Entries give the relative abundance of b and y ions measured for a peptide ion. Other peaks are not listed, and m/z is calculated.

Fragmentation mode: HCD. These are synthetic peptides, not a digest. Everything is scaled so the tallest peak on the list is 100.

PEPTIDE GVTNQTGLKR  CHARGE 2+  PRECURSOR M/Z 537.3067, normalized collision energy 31
```
157.0972	23 "b2"
175.1190	25 "y1"
258.1448	13 "b3"
303.2139	9 "y2"
408.7379	24 "y7++"
416.2980	3 "y3"
450.2509	13 "b9++"
459.2618	100 "y8++"
473.3195	27 "y4"
508.7960	8 "y9++"
574.3671	52 "y5"
702.4257	35 "y6"
816.4686	49 "y7"
917.5163	61 "y8"
```

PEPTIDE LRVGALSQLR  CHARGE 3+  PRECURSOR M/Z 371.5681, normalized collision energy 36
```
175.1190	45 "y1"
213.6448	1 "b4++"
249.1634	1 "b5++"
270.1924	18 "b2"
288.2030	33 "y2"
349.2214	1 "b7++"
369.2609	2 "b3"
416.2616	31 "y3"
426.2823	33 "b4"
497.3195	100 "b5"
503.2936	98 "y4"
610.4035	11 "b6"
616.3777	6 "y5"
687.4148	1 "y6"
697.4355	1 "b7"
744.4363	1 "y7"
825.4941	1 "b8"
```

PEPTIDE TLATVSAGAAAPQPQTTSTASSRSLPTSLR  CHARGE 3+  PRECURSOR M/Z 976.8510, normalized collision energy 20
```
175.1190	3 "y1"
215.1390	10 "b2"
286.1761	5 "b3"
387.2238	10 "b4"
486.2922	10 "b5"
573.3243	4 "b6"
573.3355	4 "y5"
644.3614	5 "b7"
701.3828	6 "b8"
772.4199	8 "b9"
843.4570	11 "b10"
895.4738	6 "y17++"
914.4942	11 "b11"
1008.0294	100 "y19++"
1043.5480	47 "y20++"
1079.0665	42 "y21++"
1114.5851	14 "y22++"
1143.0958	49 "y23++"
1178.6144	21 "y24++"
1222.1304	45 "y25++"
```

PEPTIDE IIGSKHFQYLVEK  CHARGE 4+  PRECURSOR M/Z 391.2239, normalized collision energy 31
```
147.1128	100 "y1"
188.1155	4 "y3++"
227.1754	30 "b2"
276.1554	63 "y2"
284.1969	3 "b3"
371.2289	5 "b4"
375.2238	87 "y3"
426.8995	4 "y10+++"
445.9067	11 "y11+++"
456.2585	13 "b8++"
483.6014	3 "y12+++"
488.3079	30 "y4"
532.2822	16 "y8++"
537.7902	11 "b9++"
596.3297	7 "y9++"
639.8457	5 "y10++"
651.3712	19 "y5"
668.3564	46 "y11++"
779.4298	6 "y6"
783.4512	3 "b7"
911.5098	6 "b8"
926.4982	13 "y7"
1063.5571	8 "y8"
1074.5731	2 "b9"
```